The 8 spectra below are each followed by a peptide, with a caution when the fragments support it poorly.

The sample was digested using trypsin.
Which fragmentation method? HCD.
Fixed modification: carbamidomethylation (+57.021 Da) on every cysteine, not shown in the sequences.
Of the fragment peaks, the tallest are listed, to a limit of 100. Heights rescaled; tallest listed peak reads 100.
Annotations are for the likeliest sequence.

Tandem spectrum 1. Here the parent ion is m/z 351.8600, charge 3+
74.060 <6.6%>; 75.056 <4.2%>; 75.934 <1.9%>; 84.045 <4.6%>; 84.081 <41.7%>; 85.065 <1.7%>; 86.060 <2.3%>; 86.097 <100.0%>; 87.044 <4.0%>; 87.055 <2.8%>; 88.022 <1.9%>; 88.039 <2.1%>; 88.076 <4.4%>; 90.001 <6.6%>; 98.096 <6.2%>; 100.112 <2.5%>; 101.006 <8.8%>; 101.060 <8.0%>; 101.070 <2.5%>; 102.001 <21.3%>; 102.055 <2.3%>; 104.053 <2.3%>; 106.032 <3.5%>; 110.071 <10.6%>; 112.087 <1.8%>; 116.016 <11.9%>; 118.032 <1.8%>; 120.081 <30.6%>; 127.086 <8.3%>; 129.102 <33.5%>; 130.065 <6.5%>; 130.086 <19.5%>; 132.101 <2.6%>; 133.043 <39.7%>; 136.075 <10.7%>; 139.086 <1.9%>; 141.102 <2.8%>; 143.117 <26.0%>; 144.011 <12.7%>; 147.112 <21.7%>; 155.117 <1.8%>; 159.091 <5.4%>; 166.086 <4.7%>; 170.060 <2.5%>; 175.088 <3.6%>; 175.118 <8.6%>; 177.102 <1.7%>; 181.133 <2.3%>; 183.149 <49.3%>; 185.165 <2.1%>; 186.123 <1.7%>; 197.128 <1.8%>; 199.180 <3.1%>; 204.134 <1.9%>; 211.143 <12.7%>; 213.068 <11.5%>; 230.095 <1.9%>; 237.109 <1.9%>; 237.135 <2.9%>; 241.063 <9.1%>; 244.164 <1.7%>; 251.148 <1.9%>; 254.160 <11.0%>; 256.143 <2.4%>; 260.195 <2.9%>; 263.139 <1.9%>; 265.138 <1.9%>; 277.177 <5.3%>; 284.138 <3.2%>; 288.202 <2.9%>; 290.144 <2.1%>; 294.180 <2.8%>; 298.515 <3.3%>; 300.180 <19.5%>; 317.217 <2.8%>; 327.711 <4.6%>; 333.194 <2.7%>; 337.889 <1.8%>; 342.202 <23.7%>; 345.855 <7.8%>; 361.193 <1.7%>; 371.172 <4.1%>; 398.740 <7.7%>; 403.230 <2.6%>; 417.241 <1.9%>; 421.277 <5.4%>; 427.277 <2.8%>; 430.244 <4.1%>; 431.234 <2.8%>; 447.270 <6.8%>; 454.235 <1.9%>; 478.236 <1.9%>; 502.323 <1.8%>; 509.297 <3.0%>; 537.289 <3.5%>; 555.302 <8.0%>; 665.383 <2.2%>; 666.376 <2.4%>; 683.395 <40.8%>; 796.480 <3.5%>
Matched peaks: y1 147.112, y1^2 74.060, y2 333.194, y3 430.244, y5 683.395, y5^2 342.202, y6 796.480, y6^2 398.740, y7^2 447.270, y7^3 298.515, b3 371.172, b6^2 361.193, b7^2 454.235, y1-18 129.102, y1-17 130.086, y5-17 666.376, a1 133.043, a2 230.095, p-18^3 345.855, int PRPW 537.289, immonium K-17 84.081, immonium L/I 86.097, immonium R-17 112.087, immonium W 159.091
Peptide call: CPLPRPWK (confident)
PTMs: only the fixed ones
Formula: C49H76N14O10S
Calculated mass: 1052.5590 Da
Neutral mass: 1052.558 Da

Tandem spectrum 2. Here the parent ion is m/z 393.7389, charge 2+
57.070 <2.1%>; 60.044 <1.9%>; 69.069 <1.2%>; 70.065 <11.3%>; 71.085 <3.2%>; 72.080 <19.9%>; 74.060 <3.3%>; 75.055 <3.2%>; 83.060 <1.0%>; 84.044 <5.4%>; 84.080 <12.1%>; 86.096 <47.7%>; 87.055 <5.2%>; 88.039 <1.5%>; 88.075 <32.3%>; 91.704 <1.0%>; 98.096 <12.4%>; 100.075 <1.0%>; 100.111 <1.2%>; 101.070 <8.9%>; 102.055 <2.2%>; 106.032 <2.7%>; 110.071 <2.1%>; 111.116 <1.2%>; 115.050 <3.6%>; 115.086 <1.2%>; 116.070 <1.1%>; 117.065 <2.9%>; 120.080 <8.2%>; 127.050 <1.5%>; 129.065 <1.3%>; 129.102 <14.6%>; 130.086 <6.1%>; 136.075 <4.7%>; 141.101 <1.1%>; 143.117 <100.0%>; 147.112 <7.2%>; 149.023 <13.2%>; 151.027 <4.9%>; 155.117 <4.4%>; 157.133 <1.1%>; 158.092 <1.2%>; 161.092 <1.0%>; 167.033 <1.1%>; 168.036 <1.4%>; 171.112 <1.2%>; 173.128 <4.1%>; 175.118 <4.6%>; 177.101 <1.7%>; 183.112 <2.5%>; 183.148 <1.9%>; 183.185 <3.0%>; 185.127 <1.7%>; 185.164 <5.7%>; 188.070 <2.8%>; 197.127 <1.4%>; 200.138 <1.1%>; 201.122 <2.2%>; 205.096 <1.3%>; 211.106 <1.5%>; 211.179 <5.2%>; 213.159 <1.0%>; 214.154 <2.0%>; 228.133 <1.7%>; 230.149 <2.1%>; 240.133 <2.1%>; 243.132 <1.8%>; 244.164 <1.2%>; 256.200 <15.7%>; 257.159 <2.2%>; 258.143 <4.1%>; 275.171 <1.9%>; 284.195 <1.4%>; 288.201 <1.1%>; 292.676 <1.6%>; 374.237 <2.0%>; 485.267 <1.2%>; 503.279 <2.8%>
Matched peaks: y1 147.112, y2 275.171, y4 503.279, b2 171.112, b3 284.195, y1-18 129.102, y1-17 130.086, y2-18 257.159, y2-17 258.143, y4-18 485.267, a2 143.117, a3 256.200, immonium Q-17 84.044, immonium K-17 84.080, immonium L/I 86.096, immonium D 88.039, immonium Q 101.070
Peptide call: LGIDLQK (tentative)
Neutral mass: 785.463 Da

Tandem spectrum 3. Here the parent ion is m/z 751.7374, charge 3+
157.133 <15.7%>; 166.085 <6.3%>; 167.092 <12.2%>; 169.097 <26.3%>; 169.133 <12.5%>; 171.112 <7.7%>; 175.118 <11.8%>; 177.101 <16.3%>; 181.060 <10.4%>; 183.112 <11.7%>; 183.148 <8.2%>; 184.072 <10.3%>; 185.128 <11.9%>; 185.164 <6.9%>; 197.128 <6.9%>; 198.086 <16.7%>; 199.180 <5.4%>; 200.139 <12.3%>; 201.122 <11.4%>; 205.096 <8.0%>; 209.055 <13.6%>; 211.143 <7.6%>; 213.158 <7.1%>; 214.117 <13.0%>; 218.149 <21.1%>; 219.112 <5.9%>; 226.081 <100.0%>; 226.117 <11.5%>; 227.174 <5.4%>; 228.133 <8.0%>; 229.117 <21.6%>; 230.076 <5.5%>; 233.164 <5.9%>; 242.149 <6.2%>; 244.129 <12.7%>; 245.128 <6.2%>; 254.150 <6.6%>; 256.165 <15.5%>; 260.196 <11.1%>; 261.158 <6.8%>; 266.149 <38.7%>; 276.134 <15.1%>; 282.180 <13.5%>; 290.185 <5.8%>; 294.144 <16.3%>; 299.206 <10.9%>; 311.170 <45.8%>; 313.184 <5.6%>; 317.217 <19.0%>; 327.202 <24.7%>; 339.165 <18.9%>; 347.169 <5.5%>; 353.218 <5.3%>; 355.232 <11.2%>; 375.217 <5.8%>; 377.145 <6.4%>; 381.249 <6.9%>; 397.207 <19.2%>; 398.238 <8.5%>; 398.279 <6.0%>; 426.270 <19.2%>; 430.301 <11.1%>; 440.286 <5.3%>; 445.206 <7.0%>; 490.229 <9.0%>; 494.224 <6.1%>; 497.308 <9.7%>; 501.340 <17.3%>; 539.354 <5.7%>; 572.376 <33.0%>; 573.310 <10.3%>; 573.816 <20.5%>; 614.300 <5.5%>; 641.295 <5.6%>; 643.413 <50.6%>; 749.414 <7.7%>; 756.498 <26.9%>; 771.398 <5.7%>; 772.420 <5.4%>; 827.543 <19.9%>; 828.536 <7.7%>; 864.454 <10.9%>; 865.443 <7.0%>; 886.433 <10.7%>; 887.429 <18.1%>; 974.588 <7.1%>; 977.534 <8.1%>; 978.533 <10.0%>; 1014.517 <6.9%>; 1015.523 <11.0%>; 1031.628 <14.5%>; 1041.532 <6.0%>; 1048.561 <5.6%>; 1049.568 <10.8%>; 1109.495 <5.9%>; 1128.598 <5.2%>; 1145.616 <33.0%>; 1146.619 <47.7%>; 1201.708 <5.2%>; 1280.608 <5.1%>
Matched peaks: y2 218.149, y3 317.217, y4 430.301, y5 501.340, y6 572.376, y7 643.413, y8 756.498, y9 827.543, y10 974.588, y11 1031.628, y13 1201.708, y21^2 977.534, b2 229.117, b12 1109.495, y2-18 200.139, y3-18 299.206, b4-18 339.165, a2 201.122, int GVG 214.117, int GLG 228.133, int AIA 256.165, int GFA 276.134, int GVGL 327.202, int AALV 355.232
Peptide call: LDAGSFGTM[Oxidation]GVGLGFAIAAALVAK (confident)
PTMs: oxidation on M9
Formula: C102H165N25O30S
Calculated mass: 2252.1875 Da
Neutral mass: 2252.190 Da

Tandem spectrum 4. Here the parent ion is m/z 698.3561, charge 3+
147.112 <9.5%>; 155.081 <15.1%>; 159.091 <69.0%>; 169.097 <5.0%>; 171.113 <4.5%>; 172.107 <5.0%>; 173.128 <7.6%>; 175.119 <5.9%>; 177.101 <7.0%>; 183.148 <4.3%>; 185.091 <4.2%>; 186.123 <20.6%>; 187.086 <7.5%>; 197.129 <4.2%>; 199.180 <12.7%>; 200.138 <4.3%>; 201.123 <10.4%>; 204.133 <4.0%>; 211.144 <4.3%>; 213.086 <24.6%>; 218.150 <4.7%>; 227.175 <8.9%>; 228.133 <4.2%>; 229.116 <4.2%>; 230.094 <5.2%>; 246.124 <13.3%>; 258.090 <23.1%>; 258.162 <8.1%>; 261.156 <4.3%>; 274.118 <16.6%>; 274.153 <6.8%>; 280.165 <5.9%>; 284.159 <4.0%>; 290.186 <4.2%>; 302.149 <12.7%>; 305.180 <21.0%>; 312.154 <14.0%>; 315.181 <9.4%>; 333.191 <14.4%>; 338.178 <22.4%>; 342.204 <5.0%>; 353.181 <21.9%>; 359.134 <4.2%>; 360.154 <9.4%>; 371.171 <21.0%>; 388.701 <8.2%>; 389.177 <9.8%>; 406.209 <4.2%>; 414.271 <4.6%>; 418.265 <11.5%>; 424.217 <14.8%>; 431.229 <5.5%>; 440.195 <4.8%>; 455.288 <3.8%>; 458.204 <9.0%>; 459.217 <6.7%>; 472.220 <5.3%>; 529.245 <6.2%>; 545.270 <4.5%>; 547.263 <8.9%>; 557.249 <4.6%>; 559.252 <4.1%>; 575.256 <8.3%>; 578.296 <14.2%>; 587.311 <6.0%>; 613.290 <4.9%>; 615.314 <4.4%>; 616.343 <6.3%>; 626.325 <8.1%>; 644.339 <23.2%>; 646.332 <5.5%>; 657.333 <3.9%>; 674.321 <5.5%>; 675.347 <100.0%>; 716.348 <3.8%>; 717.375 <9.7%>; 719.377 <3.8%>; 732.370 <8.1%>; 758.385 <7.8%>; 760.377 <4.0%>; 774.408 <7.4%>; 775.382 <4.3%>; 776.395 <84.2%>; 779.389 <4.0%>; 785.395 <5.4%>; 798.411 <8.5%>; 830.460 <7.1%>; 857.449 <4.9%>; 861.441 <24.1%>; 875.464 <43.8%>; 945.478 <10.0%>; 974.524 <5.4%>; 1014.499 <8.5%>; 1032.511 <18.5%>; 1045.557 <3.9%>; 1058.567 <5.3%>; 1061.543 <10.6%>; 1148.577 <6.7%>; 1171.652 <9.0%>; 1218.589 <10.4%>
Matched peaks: y1 147.112, y2 218.150, y3 305.180, y4 418.265, y5 578.296, y6 675.347, y6^2 338.178, y7 776.395, y7^2 388.701, y8 875.464, y9 1061.543, y10 1148.577, b2 186.123, b3 333.191, b5 545.270, b6 644.339, b8 798.411, b9 945.478, b10 1032.511, b11 1218.589, b14^2 758.385, y2-18 200.138, y2-17 201.123, y6-18 657.333, y8-18 857.449, b2-17 169.097, b3-18 315.181, b6-18 626.325, b10-18 1014.499, a6 616.343, int PG 155.081, int PD-28 185.091, int VP 197.129, int PD 213.086, int PC-28 230.094, int SW-28 246.124, int PC 258.090, int SW 274.118, int PGF 302.149, int PDV 312.154, int FPD 360.154, int PCI 371.171, int VTPC 458.204, int TPCI 472.220, int PCISA 529.245, int PGFSW 575.256, immonium W 159.091
Peptide call: GKFPDVPGFSWVTPCISAK (confident)
PTMs: only the fixed ones
Formula: C98H145N23O26S
Calculated mass: 2092.0452 Da
Neutral mass: 2092.046 Da

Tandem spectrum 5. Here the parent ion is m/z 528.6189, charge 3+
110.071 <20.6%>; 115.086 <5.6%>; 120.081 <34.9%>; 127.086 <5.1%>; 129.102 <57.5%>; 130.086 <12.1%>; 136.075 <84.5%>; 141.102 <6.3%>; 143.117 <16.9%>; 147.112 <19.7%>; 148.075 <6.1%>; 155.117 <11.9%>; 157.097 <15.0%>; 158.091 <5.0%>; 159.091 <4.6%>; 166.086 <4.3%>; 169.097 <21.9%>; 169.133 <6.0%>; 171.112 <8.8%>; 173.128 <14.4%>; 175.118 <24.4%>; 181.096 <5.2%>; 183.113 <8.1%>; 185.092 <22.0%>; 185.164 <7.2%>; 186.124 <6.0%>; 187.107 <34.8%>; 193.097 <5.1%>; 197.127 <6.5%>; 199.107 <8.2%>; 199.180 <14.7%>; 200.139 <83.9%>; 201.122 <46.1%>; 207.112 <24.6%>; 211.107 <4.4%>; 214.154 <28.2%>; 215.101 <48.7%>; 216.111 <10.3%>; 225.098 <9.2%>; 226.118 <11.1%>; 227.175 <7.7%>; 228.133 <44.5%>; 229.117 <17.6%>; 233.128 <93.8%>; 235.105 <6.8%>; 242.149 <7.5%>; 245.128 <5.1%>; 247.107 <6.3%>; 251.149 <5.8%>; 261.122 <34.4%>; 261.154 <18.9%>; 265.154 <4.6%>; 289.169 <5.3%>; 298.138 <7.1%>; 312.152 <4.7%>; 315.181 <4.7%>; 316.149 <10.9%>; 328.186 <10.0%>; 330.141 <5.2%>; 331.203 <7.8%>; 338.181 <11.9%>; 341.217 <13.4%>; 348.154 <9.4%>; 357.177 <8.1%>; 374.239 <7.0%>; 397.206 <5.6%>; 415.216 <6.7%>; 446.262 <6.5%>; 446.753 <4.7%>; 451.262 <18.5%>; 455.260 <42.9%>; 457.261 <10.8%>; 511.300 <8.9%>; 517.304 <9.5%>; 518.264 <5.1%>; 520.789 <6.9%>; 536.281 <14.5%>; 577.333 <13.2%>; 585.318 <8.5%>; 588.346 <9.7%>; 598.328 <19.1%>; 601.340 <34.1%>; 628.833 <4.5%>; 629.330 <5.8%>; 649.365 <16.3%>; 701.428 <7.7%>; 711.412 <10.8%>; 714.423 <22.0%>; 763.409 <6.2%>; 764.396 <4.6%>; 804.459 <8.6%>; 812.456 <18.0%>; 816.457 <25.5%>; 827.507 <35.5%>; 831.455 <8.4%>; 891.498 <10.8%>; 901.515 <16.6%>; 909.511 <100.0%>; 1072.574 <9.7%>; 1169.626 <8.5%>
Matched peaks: y1 147.112, y2 261.154, y3 374.239, y4 511.300, y5 598.328, y6 711.412, y7 812.456, y8 909.511, y8^2 455.260, y9 1072.574, y10 1169.626, y10^2 585.318, y11^2 628.833, b2 215.101, b3 328.186, b4 415.216, y1-18 129.102, y1-17 130.086, y8-18 891.498, b4-18 397.206, a2 187.107, int DLS-18 298.138, int DLS 316.149, int SPY-18 330.141, int ISH 338.181, int SPY 348.154, int ISHI 451.262, int PTISH 536.281, int PTISHI 649.365, immonium H 110.071, immonium Y 136.075, y11^2 iso1 629.330
Peptide call: VDLSPYPTISHINK (confident)
PTMs: none
Formula: C72H114N18O22
Calculated mass: 1582.8355 Da
Neutral mass: 1582.835 Da

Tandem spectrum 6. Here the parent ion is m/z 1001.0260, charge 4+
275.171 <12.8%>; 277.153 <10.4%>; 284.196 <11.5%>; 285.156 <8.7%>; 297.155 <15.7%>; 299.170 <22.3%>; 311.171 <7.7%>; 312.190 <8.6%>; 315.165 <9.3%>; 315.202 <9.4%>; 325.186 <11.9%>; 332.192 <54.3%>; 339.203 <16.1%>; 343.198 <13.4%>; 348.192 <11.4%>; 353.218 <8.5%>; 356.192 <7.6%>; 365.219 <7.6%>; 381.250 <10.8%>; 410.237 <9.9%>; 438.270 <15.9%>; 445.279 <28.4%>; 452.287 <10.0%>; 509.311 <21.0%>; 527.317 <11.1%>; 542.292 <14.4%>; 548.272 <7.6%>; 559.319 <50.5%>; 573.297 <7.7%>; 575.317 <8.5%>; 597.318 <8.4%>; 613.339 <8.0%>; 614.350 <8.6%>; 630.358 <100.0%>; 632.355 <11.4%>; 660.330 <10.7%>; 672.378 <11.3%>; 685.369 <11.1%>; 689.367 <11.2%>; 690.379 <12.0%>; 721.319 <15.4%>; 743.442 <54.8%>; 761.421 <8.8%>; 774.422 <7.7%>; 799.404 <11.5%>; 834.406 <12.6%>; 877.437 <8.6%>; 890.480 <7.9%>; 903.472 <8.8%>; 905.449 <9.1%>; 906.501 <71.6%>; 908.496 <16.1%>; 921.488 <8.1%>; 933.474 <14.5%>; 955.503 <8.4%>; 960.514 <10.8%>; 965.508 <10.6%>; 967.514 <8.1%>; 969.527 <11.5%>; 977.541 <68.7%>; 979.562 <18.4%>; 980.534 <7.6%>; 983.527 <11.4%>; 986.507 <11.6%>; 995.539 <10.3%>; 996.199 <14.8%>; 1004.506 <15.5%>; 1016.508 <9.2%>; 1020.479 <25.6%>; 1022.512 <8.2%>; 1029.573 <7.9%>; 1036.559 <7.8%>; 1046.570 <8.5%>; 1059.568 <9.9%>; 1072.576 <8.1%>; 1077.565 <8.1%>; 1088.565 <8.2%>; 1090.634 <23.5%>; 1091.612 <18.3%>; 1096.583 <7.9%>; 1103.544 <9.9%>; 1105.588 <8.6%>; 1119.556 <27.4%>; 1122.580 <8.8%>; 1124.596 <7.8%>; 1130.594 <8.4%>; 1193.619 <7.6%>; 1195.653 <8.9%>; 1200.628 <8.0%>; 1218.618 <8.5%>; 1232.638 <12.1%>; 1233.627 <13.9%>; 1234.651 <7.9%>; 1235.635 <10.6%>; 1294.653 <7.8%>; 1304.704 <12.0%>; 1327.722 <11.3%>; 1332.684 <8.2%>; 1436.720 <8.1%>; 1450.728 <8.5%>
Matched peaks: y2 275.171, y3 332.192, y4 445.279, y5 559.319, y6 630.358, y7 743.442, y8 906.501, y9 977.541, y10 1090.634, y12 1304.704, y17^2 955.503, b4 343.198, b6 527.317, b7 690.379, b12 1119.556, y3-17 315.165, y5-17 542.292, y6-17 613.339, y9-17 960.514, y19-17^2 1096.583, b4-18 325.186, b5-18 438.270, b6-18 509.311, b7-18 672.378, a4 315.202, int YL 277.153, int VLA 284.196, int NIG 285.156, int LAN 299.170, int LAY 348.192, int ANIG 356.192
Peptide call: GSVVLAYSGGLDTSCILVWLKEQGYDVIAYLANIGQK (fairly confident)
PTMs: only the fixed ones
Formula: C182H286N44O55S
Calculated mass: 4000.0656 Da
Neutral mass: 4000.075 Da

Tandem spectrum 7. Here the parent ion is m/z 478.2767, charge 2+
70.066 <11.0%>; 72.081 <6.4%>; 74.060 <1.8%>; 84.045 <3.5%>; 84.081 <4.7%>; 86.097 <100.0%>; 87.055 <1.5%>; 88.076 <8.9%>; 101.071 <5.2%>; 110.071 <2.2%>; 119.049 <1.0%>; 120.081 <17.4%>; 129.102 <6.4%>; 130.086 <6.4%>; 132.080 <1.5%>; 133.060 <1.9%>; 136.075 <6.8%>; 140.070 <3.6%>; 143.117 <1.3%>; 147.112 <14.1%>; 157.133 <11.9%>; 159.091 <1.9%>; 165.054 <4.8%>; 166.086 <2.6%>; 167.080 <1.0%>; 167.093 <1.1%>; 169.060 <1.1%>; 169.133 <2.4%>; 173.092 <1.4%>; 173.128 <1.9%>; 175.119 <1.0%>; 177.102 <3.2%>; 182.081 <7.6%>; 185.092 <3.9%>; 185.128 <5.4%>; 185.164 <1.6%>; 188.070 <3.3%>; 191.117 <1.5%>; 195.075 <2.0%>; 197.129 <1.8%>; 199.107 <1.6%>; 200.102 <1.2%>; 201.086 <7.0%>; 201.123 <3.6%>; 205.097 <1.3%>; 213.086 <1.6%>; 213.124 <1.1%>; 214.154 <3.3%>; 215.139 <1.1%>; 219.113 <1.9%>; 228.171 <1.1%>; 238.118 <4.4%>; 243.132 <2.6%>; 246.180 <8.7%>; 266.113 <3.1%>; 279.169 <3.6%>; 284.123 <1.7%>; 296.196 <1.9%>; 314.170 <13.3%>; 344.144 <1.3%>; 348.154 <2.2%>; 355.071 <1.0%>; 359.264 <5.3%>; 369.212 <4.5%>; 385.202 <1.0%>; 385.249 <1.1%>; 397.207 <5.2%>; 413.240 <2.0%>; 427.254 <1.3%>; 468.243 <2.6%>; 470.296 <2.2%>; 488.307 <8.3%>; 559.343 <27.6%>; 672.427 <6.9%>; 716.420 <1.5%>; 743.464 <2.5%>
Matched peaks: y1 147.112, y2 246.180, y3 359.264, y4 488.307, y5 559.343, y6 672.427, y7 743.464, b2 213.086, b3 284.123, b4 397.207, b5 468.243, y1-18 129.102, y1-17 130.086, y2-18 228.171, y4-18 470.296, b2-18 195.075, b3-18 266.113, a1 84.045, a2 185.092, a4 369.212, int AL-28 157.133, int TA 173.092, int AL 185.128, int AE 201.086, int EL-28 215.139, int EL 243.132, int LAE 314.170, int AELV 413.240, int LAEL 427.254, immonium V 72.081, immonium T 74.060, immonium K-17 84.081, immonium L/I 86.097, immonium Q 101.071
Peptide call: [Gln->pyro-Glu]-QTALAELVK (confident)
PTMs: cyclisation to pyroglutamate on the N-terminus
Formula: C43H74N10O14
Calculated mass: 954.5386 Da
Neutral mass: 954.539 Da

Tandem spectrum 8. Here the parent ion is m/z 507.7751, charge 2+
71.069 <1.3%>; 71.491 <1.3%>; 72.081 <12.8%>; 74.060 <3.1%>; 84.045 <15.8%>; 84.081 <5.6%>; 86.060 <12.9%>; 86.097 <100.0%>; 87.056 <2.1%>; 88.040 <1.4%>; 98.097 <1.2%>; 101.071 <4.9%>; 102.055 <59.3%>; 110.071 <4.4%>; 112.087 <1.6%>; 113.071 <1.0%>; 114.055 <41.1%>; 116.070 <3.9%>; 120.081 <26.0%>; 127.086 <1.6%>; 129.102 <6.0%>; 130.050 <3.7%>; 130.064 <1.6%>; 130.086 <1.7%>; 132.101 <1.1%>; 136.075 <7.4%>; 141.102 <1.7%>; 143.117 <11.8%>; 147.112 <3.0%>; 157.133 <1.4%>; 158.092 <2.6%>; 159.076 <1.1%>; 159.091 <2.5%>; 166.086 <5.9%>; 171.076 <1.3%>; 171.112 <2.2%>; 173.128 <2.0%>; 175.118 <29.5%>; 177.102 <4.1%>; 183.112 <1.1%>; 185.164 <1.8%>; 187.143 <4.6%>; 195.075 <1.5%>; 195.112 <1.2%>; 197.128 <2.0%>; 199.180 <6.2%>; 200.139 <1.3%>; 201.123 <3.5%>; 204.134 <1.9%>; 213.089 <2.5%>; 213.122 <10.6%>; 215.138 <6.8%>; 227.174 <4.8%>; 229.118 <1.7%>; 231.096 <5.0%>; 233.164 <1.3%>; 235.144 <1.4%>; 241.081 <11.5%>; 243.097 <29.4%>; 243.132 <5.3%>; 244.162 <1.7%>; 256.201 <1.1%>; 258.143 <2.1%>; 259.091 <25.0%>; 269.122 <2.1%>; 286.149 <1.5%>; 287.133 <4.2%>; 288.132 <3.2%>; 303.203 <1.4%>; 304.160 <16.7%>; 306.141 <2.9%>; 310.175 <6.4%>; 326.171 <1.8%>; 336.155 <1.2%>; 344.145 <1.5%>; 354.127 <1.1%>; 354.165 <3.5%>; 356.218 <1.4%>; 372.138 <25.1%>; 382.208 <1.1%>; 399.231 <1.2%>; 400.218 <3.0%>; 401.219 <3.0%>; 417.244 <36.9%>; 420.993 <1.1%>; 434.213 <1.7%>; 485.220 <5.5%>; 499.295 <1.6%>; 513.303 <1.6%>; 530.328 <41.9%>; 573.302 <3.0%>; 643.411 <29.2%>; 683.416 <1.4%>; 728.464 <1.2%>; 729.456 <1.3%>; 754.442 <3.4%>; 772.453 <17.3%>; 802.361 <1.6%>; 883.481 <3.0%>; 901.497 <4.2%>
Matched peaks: y1 175.118, y2 304.160, y3 417.244, y4 530.328, y5 643.411, y6 772.453, y7 901.497, b1 114.055, b2 243.097, b3 372.138, b4 485.220, y1-17 158.092, y2-18 286.149, y2-17 287.133, y3-18 399.231, y3-17 400.218, y4-17 513.303, y6-18 754.442, y7-18 883.481, b3-18 354.127, a1 86.060, a3 344.145, int LL-28 199.180, int EL-28 215.138, int LL 227.174, int EE-28 231.096, int EE-18 241.081, int EL 243.132, int EE 259.091, int ELL 356.218, immonium E-18 84.045, immonium L/I 86.097, immonium E 102.055, immonium R-17 112.087
Peptide call: [Acetyl]-AEELLLER (confident)
PTMs: acetylation on the N-terminus
Formula: C44H75N11O16
Calculated mass: 1013.5393 Da
Neutral mass: 1013.536 Da